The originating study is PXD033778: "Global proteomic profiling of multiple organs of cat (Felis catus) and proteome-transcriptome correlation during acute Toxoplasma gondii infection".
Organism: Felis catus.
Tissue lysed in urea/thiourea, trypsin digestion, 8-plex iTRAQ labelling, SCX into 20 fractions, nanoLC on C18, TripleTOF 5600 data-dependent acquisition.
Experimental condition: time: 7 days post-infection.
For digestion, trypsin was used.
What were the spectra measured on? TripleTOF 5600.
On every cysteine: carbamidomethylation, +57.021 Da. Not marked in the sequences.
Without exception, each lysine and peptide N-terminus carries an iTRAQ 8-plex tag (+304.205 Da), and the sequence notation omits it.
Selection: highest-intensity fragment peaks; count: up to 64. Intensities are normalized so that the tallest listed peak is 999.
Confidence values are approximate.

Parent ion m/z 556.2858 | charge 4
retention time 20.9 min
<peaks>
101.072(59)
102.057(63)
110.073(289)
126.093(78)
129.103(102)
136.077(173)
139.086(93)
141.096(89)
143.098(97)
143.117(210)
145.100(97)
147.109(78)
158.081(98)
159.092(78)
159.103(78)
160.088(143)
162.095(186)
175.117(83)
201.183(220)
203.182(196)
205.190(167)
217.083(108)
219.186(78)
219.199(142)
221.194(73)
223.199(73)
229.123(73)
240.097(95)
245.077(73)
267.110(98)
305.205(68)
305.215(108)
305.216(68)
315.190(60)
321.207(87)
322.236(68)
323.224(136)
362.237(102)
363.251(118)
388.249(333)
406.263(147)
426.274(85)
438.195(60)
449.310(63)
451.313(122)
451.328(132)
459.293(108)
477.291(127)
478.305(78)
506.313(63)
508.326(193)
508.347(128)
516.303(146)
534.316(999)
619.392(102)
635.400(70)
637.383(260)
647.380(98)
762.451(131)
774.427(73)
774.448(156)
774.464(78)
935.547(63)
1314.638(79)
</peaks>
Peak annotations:
mz,ion
451.313,y1 +K
508.347,y2 +G
637.383,y3 +E
774.448,y4 +H
406.263,b1 +T
477.291,b2 +A
534.316,b3 +G
1314.638,y8-NH3
459.293,b2-H2O
516.303,b3-H2O
449.310,a2
101.072,Q immonium
102.057,E immonium
110.073,H immonium
159.092,W immonium
305.215,cleaved tag
Leading candidate: TAGIDEQENWHEGK
Posterior probability: 99%
Monoisotopic mass: 2221.1225 Da
Precursor mass error: -3.8 ppm
Explained intensity: 36%
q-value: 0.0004
Protein: Cytosol aminopeptidase (LAP3, A0ABI7ZES9)
Location: 105-118
Neutral mass: 2221.114 Da